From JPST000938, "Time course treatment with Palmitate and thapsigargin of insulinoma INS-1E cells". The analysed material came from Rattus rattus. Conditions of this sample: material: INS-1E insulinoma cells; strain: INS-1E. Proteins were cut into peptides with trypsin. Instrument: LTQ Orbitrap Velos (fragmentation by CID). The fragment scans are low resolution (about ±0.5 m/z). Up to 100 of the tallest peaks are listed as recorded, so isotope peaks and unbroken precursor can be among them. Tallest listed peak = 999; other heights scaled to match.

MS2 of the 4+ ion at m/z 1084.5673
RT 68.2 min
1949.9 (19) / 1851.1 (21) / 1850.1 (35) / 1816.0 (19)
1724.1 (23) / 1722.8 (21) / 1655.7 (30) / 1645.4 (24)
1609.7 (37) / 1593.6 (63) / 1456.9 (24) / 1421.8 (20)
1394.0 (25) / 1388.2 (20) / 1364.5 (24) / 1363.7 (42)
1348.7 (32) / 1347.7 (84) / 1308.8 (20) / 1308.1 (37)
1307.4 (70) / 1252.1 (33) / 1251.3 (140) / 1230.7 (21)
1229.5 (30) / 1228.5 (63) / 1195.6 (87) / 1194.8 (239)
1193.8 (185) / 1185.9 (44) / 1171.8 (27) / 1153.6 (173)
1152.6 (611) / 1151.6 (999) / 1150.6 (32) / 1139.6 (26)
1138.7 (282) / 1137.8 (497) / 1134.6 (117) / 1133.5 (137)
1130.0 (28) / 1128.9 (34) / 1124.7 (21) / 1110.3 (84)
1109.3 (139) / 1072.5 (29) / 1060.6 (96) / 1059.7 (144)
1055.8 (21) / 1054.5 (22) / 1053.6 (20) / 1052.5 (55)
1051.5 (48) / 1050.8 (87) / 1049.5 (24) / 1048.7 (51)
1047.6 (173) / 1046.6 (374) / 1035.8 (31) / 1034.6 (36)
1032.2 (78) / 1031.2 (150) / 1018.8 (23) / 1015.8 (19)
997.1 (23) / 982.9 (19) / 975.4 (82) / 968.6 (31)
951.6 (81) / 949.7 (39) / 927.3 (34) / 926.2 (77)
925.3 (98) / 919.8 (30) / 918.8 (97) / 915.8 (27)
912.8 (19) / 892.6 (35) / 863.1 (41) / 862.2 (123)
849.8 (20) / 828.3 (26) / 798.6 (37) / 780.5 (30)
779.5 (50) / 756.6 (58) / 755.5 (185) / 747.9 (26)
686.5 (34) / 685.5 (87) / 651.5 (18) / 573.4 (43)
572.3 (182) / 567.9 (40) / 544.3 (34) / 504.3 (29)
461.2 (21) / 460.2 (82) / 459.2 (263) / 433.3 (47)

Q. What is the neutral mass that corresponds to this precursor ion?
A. 4334.240 Da, the result of (m/z minus 1.00728) times 4.

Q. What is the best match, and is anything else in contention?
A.
1) (itraq8)-QAFQGDTVPVFDLLILGVGPDGHTC(cam)SLFPGHPLLQER | 99%

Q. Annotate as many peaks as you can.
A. 755.5 -> y6, 892.6 -> y7, 949.7 -> y8, 1046.6 -> y9, 1193.8 -> y10, 1394.0 -> y12, 925.3 -> y16 2+, 1031.2 -> y18 2+, 1059.7 -> y19 2+, 1109.3 -> y20 2+, 1137.8 -> y21 2+, 1307.4 -> y24 2+, 1363.7 -> y25 2+, 433.3 -> b1, 504.3 -> b2, 651.5 -> b3, 779.5 -> b4, 951.6 -> b6, 1052.5 -> b7, 1151.6 -> b8, 1347.7 -> b10, 1609.7 -> b12, 862.2 -> b13 2+, 918.8 -> b14 2+, 975.4 -> b15 2+, 1645.4 -> b28 2+, 1050.8 -> y19-H2O 2+, 1034.6 -> b7-H2O, 1133.5 -> b8-H2O, 756.6 -> y6 isotope, 780.5 -> b4 isotope, 1047.6 -> y9 isotope, 1053.6 -> b7 isotope, 1152.6 -> b8 isotope, 1348.7 -> b10 isotope

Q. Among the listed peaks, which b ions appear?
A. b1, b2, b3, b4, b6, b7, b8, b10, b12, b13, b14, b15 and b28.